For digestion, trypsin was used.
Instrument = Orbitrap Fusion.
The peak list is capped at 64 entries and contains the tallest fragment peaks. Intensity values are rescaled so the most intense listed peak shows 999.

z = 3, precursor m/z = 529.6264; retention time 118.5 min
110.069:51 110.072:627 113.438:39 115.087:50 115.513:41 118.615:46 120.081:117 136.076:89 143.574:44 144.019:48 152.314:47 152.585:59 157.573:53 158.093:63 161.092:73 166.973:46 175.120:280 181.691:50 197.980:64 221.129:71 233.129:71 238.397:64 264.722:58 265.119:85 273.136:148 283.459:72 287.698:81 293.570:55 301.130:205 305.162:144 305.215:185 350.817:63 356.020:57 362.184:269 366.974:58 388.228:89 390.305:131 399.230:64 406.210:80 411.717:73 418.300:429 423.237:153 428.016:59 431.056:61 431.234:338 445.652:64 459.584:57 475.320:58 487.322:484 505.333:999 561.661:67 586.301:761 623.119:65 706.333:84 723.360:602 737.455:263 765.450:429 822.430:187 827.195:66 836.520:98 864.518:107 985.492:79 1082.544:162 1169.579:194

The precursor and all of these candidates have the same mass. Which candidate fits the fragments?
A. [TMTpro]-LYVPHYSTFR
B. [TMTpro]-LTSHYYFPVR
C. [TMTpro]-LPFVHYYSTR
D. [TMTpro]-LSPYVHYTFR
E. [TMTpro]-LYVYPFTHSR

D
b and y ion matches: 4 for A, 3 for B, 3 for C, 14 for D and 3 for E.

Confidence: 0.99
Interpreted peaks: 110.07 (imm(H)) | 120.08 (imm(F)) | 136.08 (imm(Y)) | 158.09 (y1-NH3) | 175.12 (y1) | 265.12 (int. YT) | 273.14 (int. HY-CO) | 301.13 (int. HY) | 305.16 (y2-NH3) | 305.22 (whole tag) | 362.18 (y5²⁺) | 390.31 (a1) | 406.21 (y3-NH3) | 411.72 (y6²⁺) | 418.30 (b1) | 423.24 (y3) | 487.32 (b2-H2O) | 505.33 (b2) | 586.30 (y4) | 706.33 (y5-NH3) | 723.36 (y5) | 737.46 (a4) | 765.45 (b4) | 822.43 (y6) | 836.52 (a5) | 864.52 (b5) | 985.49 (y7) | 1082.54 (y8) | 1169.58 (y9)